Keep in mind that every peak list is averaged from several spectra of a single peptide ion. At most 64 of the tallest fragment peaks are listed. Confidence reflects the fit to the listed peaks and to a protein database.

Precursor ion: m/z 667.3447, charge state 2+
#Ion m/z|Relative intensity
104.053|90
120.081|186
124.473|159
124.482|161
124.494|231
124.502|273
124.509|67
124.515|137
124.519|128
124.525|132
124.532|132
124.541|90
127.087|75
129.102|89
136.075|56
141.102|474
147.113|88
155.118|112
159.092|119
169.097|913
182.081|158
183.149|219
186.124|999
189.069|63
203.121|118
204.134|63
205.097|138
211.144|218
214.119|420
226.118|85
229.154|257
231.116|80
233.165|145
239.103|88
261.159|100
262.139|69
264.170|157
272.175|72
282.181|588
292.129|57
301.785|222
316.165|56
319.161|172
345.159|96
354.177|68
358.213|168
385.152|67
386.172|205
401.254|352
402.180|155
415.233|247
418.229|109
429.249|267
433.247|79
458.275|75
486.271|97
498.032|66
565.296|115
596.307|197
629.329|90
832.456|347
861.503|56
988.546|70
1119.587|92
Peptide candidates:
1) N[Deamidated]VMGVPAVFVN[Deamidated]GK (prob. 0.90)
Molecular formula: C60H96N14O18S
Theoretical neutral mass: 1332.6748 Da
Intensity explained: 22%
Bonds covered: 8 of 12
From protein: Alkyl hydroperoxide reductase subunit F (ahpF, P35340)
Protein positions: 167-179
Species: Escherichia coli
Order not shown by the fragments: N1-V2, G4-V5, P6-V8
Ions assigned:
- y1, 147.113
- y2, 204.134
- y3, 319.161
- y4, 418.229
- y5, 565.296
- y8, 832.456
- y10, 988.546
- y11, 1119.587
- y1-H2O, 129.102
- y2-H2O, 186.124
- b4-H2O, 385.152
- M immonium, 104.053
- F immonium, 120.081

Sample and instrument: Species: Escherichia coli. How were the ions fragmented? By HCD.